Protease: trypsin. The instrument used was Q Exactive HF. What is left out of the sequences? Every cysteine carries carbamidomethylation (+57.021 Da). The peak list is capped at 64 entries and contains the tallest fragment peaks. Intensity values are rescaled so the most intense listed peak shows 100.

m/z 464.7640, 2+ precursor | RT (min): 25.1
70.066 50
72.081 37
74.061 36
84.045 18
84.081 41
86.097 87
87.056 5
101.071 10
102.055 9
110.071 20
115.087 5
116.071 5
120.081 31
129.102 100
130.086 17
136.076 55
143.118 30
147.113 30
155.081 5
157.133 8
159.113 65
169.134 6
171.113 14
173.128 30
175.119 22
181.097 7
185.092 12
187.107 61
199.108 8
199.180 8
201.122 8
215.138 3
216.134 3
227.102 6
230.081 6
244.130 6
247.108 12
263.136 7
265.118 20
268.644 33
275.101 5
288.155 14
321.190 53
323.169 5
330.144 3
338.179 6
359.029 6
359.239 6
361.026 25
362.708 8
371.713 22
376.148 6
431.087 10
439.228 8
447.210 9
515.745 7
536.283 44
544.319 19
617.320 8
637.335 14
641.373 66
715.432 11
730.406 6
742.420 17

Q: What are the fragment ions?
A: 70.066 is P immonium | 72.081 is V immonium | 74.061 is T immonium | 84.045 is Q-NH3 immonium | 86.097 is L/I immonium | 101.071 is Q immonium | 159.113 is a2 | 175.119 is y1 | 187.107 is b2 | 288.155 is b3 | 321.190 is y6 2+ | 359.239 is y3 | 362.708 is y7-H2O 2+ | 371.713 is y7 2+ | 544.319 is y5 | 641.373 is y6 | 742.420 is y7

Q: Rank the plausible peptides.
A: SVTPGQALR, 99%

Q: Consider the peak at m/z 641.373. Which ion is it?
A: The peak at m/z 641.373 belongs to y6, i.e. the last 6 residues (PGQALR), charge 1+.

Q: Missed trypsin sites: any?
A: No missed cleavages.